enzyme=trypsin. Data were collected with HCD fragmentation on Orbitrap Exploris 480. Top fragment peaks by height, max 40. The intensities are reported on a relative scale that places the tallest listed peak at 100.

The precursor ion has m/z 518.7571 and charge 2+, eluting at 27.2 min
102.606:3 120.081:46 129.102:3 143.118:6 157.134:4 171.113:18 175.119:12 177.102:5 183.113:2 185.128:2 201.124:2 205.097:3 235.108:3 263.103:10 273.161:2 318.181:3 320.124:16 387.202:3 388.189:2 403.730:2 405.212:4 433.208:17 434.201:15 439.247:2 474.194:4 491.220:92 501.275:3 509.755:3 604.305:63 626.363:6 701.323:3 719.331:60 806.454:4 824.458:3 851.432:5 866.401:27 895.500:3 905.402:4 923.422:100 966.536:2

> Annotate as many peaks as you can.
y1 +R	175.119
y4 +GSD	434.201
y5 +G	491.220
y6 +L	604.305
y7 +D	719.331
y8 +F	866.401
y9 +G	923.422
b2 +IG	171.113
b3 +F	318.181
b4 +D	433.208
y5-NH3	474.194
y7-H2O	701.323
y9-H2O	905.402
a2	143.118
a4	405.212
precursor-H2O^2	509.755
internal GF-CO	177.102
internal GF	205.097
internal FD-CO	235.108
internal FD	263.103
internal GFD	320.124
imm F	120.081

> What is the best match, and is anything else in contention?
IGFDLGGSDR
Probability correct: 99%
Could also be: none